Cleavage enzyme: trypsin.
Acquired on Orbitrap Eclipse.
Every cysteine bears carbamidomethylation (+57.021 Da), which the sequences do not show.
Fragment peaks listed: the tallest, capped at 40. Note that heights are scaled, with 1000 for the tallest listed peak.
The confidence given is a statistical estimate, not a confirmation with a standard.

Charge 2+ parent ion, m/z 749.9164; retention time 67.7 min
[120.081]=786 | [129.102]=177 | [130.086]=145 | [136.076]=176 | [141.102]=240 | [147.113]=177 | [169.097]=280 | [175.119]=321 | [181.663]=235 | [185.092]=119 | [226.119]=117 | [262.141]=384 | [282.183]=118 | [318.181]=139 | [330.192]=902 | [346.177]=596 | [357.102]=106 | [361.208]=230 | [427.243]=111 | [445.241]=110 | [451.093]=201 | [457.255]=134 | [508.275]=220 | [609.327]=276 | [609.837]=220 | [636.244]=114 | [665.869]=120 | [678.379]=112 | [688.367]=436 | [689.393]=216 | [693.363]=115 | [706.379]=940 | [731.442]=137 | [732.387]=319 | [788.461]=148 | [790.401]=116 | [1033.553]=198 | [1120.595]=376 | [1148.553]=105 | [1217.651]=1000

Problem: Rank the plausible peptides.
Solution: APLPSGSTVSVQISR (0.99)

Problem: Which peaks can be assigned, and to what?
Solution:
  175.119 y1
  689.393 y6
  788.461 y7
  1120.595 y11
  1217.651 y12
  609.327 y12++
  665.869 y13++
  169.097 b2
  282.183 b3
  508.275 y10-H2O++
  141.102 a2